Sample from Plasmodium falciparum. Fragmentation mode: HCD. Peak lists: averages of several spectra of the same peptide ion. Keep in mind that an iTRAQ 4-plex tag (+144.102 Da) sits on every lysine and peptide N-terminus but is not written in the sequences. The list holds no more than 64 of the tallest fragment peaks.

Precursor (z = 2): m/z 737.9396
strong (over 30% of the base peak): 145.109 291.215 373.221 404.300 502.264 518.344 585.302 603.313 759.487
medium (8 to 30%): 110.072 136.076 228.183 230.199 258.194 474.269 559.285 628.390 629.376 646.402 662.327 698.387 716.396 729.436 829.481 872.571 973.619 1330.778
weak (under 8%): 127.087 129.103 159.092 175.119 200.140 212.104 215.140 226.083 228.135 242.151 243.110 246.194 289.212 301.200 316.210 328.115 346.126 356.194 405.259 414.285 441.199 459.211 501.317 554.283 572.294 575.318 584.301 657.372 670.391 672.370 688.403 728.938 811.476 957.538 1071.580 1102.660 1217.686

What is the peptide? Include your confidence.
1. LDETILQNIK 0.99

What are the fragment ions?
m/z 145.109: cleaved tag
m/z 200.140: int. NI-CO
m/z 215.140: int. TI
m/z 228.135: int. NI
m/z 230.199: a1
m/z 242.151: int. LQ
m/z 243.110: int. QN
m/z 258.194: b1
m/z 291.215: y1
m/z 328.115: int. DET-H2O
m/z 346.126: int. DET
m/z 356.194: int. LQN
m/z 373.221: b2
m/z 404.300: y2
m/z 459.211: int. DETI
m/z 474.269: a3
m/z 501.317: y3-NH3
m/z 502.264: b3
m/z 518.344: y3
m/z 575.318: a4
m/z 585.302: b4-H2O
m/z 603.313: b4
m/z 628.390: y4-H2O
m/z 629.376: y4-NH3
m/z 646.402: y4
m/z 688.403: a5
m/z 698.387: b5-H2O
m/z 716.396: b5
m/z 728.938: parent-H2O^2
m/z 759.487: y5
m/z 811.476: b6-H2O
m/z 829.481: b6
m/z 872.571: y6
m/z 957.538: b7
m/z 973.619: y7
m/z 1071.580: b8
m/z 1102.660: y8
m/z 1217.686: y9

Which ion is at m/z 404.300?
Peak m/z 404.300 -> y2: the last 2 residues (IK), charge 1+.

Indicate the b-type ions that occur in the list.
b1, b2, b3, b4, b5, b6, b7 and b8.

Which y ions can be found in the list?
y1, y2, y3, y4, y5, y6, y7, y8 and y9.